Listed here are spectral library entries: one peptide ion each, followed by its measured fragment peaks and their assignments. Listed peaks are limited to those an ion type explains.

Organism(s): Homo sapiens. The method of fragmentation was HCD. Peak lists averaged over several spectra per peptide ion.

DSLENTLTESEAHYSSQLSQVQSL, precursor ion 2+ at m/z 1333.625
(101.071 1334) (immonium Q),
(132.102 2656) (y1),
(198.087 1803) (internal NT-H2O),
(200.139 903) (internal QV-CO),
(201.124 1052) (y2-H2O),
(203.066 662) (b2),
(216.098 7930) (internal NT),
(219.134 936) (y2),
(228.134 5884) (internal QV),
(243.134 1453) (internal LE),
(244.093 818) (internal EN),
(297.156 697) (internal SQV-H2O),
(298.140 4304) (b3-H2O),
(315.166 3647) (internal SQV),
(316.151 1311) (b3),
(329.182 10000) (y3-H2O),
(330.166 2991) (y3-NH3),
(339.167 800) (internal LEN-H2O),
(347.192 4229) (y3),
(356.193 824) (internal QVQ),
(357.177 773) (internal LEN),
(428.250 1517) (y4-H2O),
(443.225 1141) (internal SQVQ),
(445.192 2291) (b4),
(446.261 1241) (y4),
(556.308 1616) (y5-H2O),
(559.236 704) (b5),
(642.272 3110) (b6-H2O),
(643.262 1852) (b6-NH3),
(643.340 933) (y6-H2O),
(660.283 3096) (b6),
(755.357 1971) (b7-H2O),
(756.347 1837) (b7-NH3),
(773.367 1241) (b7),
(856.403 799) (b8-H2O),
(857.392 892) (b8-NH3),
(874.410 881) (b8),
(938.406 685) (b17-NH3++),
(985.447 1388) (b9-H2O),
(1003.451 1947) (b9),
(1038.460 649) (b19-NH3++),
(1427.630 696) (b13)
Estimated probability: 0.99

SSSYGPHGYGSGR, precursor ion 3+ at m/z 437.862
(136.076 8543) (immonium Y),
(147.077 5437) (a2),
(157.061 1060) (b2-H2O),
(158.092 748) (y1-NH3),
(175.072 2324) (b2),
(175.119 6157) (y1),
(195.088 620) (internal HG),
(223.108 3167) (internal SY-CO),
(235.119 1174) (internal PH),
(244.093 445) (b3-H2O),
(251.102 467) (internal SY),
(292.139 745) (internal GPH),
(367.173 5335) (y7++),
(376.194 1890) (y4),
(406.694 516) (y8-H2O++),
(415.700 1400) (y8++),
(444.211 3711) (y9++),
(525.743 1902) (y10++),
(539.257 2057) (y5),
(569.257 1745) (y11++),
(596.279 10000) (y6),
(733.338 2919) (y7),
(830.390 1108) (y8),
(887.414 2321) (y9)
Estimated probability: 0.99

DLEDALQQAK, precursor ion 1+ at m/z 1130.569
(101.071 513) (immonium Q),
(129.102 1188) (y1-H2O),
(147.113 338) (y1),
(229.118 843) (b2),
(242.149 442) (internal LQ),
(245.077 404) (internal ED),
(257.124 960) (internal QQ),
(300.155 648) (internal DAL),
(316.113 753) (internal EDA),
(328.162 652) (internal QQA),
(328.197 1589) (y3-H2O),
(346.208 3736) (y3),
(358.160 890) (b3),
(370.208 619) (internal LQQ),
(428.213 586) (internal DALQ),
(429.198 603) (internal LEDA),
(441.246 621) (internal ALQQ),
(456.256 2075) (y4-H2O),
(473.188 2236) (b4),
(474.267 5353) (y4),
(516.230 1207) (a5),
(526.214 1577) (b5-H2O),
(544.225 10000) (b5),
(587.351 3641) (y5),
(629.314 1332) (a6),
(639.299 831) (b6-H2O),
(641.362 305) (y6-NH3),
(657.309 7514) (b6),
(658.388 6146) (y6),
(767.357 612) (b7-H2O),
(773.415 3077) (y7),
(785.367 3230) (b7),
(895.414 748) (b8-H2O),
(896.405 511) (b8-NH3),
(902.456 1265) (y8),
(913.425 2960) (b8),
(966.452 692) (b9-H2O),
(984.462 3094) (b9),
(1015.542 2553) (y9),
(1112.555 1846) (p-H2O),
(1113.543 7099) (p-NH3)
Estimated probability: 0.99